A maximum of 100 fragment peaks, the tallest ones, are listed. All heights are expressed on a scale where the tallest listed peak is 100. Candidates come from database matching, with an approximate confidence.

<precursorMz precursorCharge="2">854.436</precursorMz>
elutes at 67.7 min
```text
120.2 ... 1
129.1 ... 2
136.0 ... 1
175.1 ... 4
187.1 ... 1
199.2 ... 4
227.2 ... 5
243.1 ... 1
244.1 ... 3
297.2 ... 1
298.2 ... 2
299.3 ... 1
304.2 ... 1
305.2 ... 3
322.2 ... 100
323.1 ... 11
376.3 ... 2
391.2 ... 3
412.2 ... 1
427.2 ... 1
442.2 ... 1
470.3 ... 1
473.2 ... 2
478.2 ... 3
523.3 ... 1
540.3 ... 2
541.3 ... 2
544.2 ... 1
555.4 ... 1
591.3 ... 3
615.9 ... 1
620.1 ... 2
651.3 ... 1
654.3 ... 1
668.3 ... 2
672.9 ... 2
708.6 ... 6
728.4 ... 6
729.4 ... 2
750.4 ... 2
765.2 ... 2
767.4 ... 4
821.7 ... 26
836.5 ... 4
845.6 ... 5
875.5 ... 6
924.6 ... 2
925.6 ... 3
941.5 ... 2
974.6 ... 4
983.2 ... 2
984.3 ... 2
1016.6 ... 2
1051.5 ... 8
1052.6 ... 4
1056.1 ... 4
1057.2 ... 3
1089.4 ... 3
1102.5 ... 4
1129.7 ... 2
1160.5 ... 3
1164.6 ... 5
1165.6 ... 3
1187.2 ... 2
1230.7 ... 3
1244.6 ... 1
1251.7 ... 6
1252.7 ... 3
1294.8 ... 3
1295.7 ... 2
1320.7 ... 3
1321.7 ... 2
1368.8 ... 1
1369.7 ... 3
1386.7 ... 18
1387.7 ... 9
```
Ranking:
1. LLANQQVFHISC[+31.9898]FR, probable, 90%
Chemical formula: C76H118N22O21S
Bond coverage: 7 of 13
Protein: LIM domain and actin-binding protein 1 (Lima1, Q9ERG0)
Residues: 401-414
Measured neutral mass: 1706.857 Da
Residues whose order the peaks leave open: A3-V7, F8-H9
Assignments:
y1	175.1
y2	322.2
y4	544.2
b2	227.2
b7	767.4
b9	1051.5
b10	1164.6
b11	1251.7
b12	1386.7
y2-17	305.2
b5-17	523.3
b7-17	750.4
b12-17	1369.7
a2	199.2
precursor-18(2+)	845.6
b9 M+1	1052.6
b10 M+1	1165.6
b11 M+1	1252.7
b12 M+1	1387.7

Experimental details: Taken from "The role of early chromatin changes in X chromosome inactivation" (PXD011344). Organism(s): Mus musculus. Sample conditions: strain: TX1072 female embryonic stem cell line or derived clone; material: embryonic stem cell nuclear extract; extract: anti-FLAG immunoprecipitation, on-bead digest. Digestion was done with trypsin. Instrument: Orbitrap Fusion, HCD. Fragments were measured at unit resolution, so match them within 0.5 m/z.